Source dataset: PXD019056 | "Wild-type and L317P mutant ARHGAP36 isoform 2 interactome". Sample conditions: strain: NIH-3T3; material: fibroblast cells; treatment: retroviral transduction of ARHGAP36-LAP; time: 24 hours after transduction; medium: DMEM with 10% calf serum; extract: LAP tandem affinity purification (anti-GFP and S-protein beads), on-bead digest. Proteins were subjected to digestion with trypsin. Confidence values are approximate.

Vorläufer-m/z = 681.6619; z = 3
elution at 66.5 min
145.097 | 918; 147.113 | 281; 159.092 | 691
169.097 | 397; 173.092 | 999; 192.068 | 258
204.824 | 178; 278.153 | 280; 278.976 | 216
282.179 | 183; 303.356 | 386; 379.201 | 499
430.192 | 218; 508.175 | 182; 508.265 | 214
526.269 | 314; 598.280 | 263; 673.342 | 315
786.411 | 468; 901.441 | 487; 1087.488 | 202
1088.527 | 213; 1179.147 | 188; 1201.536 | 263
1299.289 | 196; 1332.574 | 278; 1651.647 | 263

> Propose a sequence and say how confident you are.
1. TAADAPAIMNWDLFFTMK (confident)

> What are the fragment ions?
147.113 = y1 +K | 278.153 = y2 +M | 379.201 = y3 +T | 526.269 = y4 +F | 673.342 = y5 +F | 901.441 = y7 +DL | 173.092 = b2 +TA | 430.192 = b5 +ADA | 598.280 = b7 +PA | 145.097 = a2 | 169.097 = internal AP | 282.179 = internal PAI | 159.092 = imm. W

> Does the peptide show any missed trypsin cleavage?
None present.

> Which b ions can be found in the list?
b2, b5 and b7.